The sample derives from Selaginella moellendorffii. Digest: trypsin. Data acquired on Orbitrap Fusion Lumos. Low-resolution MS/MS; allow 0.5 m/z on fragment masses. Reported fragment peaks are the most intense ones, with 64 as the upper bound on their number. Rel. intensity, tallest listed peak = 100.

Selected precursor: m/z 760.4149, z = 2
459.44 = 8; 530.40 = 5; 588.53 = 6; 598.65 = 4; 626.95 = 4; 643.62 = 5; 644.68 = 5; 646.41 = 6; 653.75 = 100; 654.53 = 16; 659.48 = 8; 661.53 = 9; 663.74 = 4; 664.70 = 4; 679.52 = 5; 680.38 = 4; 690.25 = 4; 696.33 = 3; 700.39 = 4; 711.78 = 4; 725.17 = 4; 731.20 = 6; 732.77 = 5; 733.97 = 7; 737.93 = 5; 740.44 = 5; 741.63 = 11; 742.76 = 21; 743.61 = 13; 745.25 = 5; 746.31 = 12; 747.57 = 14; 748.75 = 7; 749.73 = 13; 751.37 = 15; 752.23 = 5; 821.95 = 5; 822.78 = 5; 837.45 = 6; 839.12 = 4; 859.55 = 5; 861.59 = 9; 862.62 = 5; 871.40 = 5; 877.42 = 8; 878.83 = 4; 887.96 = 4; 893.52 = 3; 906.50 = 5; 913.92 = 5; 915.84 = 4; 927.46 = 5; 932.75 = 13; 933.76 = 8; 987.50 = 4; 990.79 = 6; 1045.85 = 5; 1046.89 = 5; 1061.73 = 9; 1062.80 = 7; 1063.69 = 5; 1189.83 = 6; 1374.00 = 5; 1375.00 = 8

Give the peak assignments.
459.44 y4; 530.40 y5; 643.62 y6; 861.59 y8; 932.75 y9; 1045.85 y10; 653.75 y12^2+; 588.53 b5; 659.48 b6; 746.31 b7; 877.42 b8; 990.79 b9; 1061.73 b10; 1189.83 b11; 1374.00 b13; 859.55 b8-18; 751.37 precursor-18^2+; 862.62 y8 isotope; 933.76 y9 isotope; 1062.80 b10 isotope

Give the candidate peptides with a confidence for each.
DVPYIASMIAQLAK
Certainty: 0.99
Alternative assignments: none found

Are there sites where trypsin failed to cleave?
There are none.